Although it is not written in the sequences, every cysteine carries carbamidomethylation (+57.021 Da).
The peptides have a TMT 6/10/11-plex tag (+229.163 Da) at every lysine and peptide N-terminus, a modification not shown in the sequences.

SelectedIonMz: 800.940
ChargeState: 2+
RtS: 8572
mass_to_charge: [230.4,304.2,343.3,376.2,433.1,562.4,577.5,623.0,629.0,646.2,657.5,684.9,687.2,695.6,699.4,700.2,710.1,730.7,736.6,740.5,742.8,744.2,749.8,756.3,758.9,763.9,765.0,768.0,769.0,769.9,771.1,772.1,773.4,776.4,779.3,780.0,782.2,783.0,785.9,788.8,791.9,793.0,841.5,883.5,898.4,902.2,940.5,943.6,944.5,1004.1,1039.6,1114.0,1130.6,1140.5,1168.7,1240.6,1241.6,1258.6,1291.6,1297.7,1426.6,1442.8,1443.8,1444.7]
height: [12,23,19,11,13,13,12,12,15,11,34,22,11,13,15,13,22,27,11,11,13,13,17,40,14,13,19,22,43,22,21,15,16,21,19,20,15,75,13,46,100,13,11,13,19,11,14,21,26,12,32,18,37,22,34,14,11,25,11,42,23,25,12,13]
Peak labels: 304.2 y2 +ER | 433.1 y3 +E | 562.4 y4 +E | 944.5 y8 | 1130.6 y10 +GE | 1258.6 y11 +Q | 343.3 b1 +L | 657.5 b4 +QGE | 756.3 b5 +V | 940.5 b7 +LA | 1039.6 b8 +V | 1168.7 b9 +E | 1297.7 b10 +E | 1240.6 y11-H2O | 841.5 a6 | 791.9 precursor-H2O++
First choice: LQGEVLAVEEER (very high, 99%)
Mods: only the fixed ones
Intensity explained: 35%
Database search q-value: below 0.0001
From protein: Pleckstrin homology-like domain family B member 1 (Phldb1, Q63312)
Protein positions: 206-217
Precursor neutral mass: 1599.865 Da
Residues the ladder does not order: G3-E4, L6-A7, E11-R12

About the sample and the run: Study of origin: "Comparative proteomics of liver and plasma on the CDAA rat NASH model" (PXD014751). The analysed material came from Rattus norvegicus. Sample details: strain: Han Wistar (RjHan:WI); time: 12 weeks on diet; diet: CDAA and CSAA animals mixed in one TMT plex. Digestion was done with trypsin. Instrument used: Orbitrap Fusion Lumos. Fragmentation used: CID. Expect fragment mass errors of up to 0.5 m/z.